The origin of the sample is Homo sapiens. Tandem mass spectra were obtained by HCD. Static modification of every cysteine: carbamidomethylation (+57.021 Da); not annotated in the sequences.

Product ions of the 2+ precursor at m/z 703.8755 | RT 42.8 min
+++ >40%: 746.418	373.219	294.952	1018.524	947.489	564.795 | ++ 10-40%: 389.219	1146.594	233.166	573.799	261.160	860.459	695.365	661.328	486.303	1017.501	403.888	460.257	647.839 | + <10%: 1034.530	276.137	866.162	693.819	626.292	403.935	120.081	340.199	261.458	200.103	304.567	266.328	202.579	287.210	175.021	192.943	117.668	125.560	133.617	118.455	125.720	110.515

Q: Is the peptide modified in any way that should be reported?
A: No.

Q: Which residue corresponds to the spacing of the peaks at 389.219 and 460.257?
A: Observed 71.038, residue mass 71.037, matched to alanine (A).

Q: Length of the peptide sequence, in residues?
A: Length: 12 residues.

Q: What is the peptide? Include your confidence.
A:
* IFQASNPYLPTR (0.99)

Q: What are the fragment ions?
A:
* 373.22 = y3 +PTR
* 486.30 = y4 +L
* 746.42 = y6 +PY
* 860.46 = y7 +N
* 947.49 = y8 +S
* 1018.52 = y9 +A
* 1146.59 = y10 +Q
* 573.80 = y10²⁺
* 261.16 = b2 +IF
* 389.22 = b3 +Q
* 460.26 = b4 +A
* 661.33 = b6 +SN
* 1034.53 = b9 +PYL
* 564.80 = y10-H2O²⁺
* 1017.50 = b9-NH3
* 233.17 = a2
* 695.37 = prec-NH3²⁺
* 200.10 = internal-QA
* 276.14 = internal-FQ
* 120.08 = F immonium

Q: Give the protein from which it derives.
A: Tripartite motif-containing protein 55 (TRIM55, Q9BYV6), residues 54 to 65.

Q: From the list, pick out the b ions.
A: b2, b3, b4, b6 and b9.

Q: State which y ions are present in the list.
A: y3, y4, y6, y7, y8, y9 and y10.

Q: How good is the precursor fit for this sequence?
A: m/z (calc) = 703.8750; error = +0.7 ppm.